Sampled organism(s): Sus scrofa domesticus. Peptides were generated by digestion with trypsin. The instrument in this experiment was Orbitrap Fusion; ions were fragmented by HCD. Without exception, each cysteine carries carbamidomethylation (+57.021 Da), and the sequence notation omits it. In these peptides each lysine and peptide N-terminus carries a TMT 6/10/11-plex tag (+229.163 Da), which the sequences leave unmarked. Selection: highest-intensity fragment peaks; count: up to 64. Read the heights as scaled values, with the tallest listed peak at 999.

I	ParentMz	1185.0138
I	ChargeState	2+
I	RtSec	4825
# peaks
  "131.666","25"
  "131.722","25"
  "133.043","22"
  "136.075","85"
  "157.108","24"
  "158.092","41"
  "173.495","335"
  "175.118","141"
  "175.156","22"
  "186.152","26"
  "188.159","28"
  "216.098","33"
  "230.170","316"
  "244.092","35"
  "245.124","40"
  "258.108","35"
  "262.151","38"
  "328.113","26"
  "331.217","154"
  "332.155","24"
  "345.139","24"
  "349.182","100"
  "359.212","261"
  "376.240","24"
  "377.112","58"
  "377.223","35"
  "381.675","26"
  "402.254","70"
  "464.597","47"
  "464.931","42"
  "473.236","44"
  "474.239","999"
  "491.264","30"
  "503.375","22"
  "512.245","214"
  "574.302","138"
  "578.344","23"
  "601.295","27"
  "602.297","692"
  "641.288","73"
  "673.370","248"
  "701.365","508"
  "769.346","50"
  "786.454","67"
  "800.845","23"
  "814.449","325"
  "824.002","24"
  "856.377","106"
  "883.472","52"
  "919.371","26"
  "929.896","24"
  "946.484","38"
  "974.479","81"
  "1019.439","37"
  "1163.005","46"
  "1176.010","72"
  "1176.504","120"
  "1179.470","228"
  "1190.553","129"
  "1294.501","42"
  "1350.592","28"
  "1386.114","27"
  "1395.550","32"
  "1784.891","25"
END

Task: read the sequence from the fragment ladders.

Charge 2+ and m/z 1185.0138 put the neutral mass of the precursor at 2368.013 Da.

y ions read from the C-terminal end; the starting point is water plus a proton (19.018):
y1 175.118: +156.100 = R
y2 262.151: +87.033 = S
y3 349.182: +87.031 = S
y4 512.245: +163.063 = Y
y5 641.288: +129.043 = E
y6 769.346: +128.058 = Q
y7 856.377: +87.031 = S
y8 1019.439: +163.062 = Y
y9 1179.470: +160.031 = C(+57.02)
y10 1294.501: +115.031 = D
y11 1395.550: +101.049 = T
The last y ion falls 973.47 short of MH+, which corresponds to a gap that this step does not resolve

With a proton (1.007) as the starting point, the b ladder from the N-terminus reads:
b1 359.212: +358.205 = E with the terminal +229.16
b2 474.239: +115.027 = D
b3 602.297: +128.058 = Q
b4 701.365: +99.068 = V
b5 814.449: +113.084 = L/I
b6 974.479: +160.030 = C(+57.02)
b8 1190.553: +216.074 = a gap consistent with D + T, or E + S
b9 1350.592: +160.039 = C(+57.02)

Record: peptide EDQVLCTDCYSQEYSSR, matched; mass 2368.015 Da, calculated. The steps do not tell L from I, so the letters chosen there are not shown by the ladders.

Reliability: 99%
Peak labels: 133.04 immonium C(cam); 136.08 immonium Y; 157.11 y1-H2O; 158.09 y1-NH3; 175.12 y1; 216.10 int SQ; 230.17 intact tag; 244.09 int DQ; 245.12 y2-NH3; 258.11 int QE; 262.15 y2; 331.22 a1; 332.16 y3-NH3; 345.14 int SQE; 349.18 y3; 359.21 b1; 377.11 int CTD; 474.24 b2; 512.25 y4; 574.30 a3; 602.30 b3; 641.29 y5; 673.37 a4; 701.37 b4; 769.35 y6; 786.45 a5; 814.45 b5; 856.38 y7; 946.48 a6; 974.48 b6; 1019.44 y8; 1176.01 prec-H2O^2; 1176.50 prec-NH3^2; 1179.47 y9; 1190.55 b8; 1294.50 y10; 1350.59 b9; 1395.55 y11